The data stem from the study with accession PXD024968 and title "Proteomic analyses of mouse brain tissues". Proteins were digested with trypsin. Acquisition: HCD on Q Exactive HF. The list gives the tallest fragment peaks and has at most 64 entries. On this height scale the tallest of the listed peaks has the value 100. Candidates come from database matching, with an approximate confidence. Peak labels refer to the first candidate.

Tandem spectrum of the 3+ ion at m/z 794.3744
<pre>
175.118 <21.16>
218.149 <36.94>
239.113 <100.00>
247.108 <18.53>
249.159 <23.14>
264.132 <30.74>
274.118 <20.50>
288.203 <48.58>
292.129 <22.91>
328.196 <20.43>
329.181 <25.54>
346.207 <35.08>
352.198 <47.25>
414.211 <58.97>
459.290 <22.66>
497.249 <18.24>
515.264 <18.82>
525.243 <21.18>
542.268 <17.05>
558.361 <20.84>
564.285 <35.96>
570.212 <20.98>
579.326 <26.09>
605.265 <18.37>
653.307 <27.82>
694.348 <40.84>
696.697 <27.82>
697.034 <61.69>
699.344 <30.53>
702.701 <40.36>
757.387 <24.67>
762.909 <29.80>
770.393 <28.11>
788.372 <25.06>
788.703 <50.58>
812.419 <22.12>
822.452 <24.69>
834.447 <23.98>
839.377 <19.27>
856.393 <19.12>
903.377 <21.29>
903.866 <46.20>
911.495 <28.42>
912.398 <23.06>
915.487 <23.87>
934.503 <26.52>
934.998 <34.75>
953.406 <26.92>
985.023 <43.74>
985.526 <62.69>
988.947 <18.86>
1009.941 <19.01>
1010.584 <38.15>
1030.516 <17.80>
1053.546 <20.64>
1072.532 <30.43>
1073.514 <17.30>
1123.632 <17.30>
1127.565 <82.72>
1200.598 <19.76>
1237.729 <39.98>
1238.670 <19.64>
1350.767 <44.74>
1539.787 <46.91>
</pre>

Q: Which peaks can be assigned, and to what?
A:
ion	m/z
y2 +AK	218.149
y3 +Q	346.207
y4 +I	459.290
y5 +V	558.361
y8 +QND	915.487
y9 +D	1030.516
y10 +P	1127.565
y10²⁺	564.285
y16²⁺	988.947
b2 +QY	292.129
b4 +LH	542.268
y3-NH3	329.181
y6-H2O²⁺	328.196
y7-NH3	770.393
b2-H2O	274.118
b4-NH3	525.243
b5-NH3	653.307
b6-NH3	839.377
b14-H2O²⁺	903.377
b14-NH3²⁺	903.866
b15-NH3²⁺	953.406
b16-NH3²⁺	1009.941
a2	264.132
p-H2O³⁺	788.372
p-NH3³⁺	788.703
int. PDQND	570.212

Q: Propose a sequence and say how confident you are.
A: QYLHQWTC(cam)HPDQNDVIQAK
Conf.: near certain, 99%
Further peaks fit a co-eluting peptide: IYHTSIKPLEQSYKYNELR, charge 3, m/z 794.75; its peaks: y1 175.118, y2 288.203, b3 414.211, y5 694.348, y8 1072.532, y9 1200.598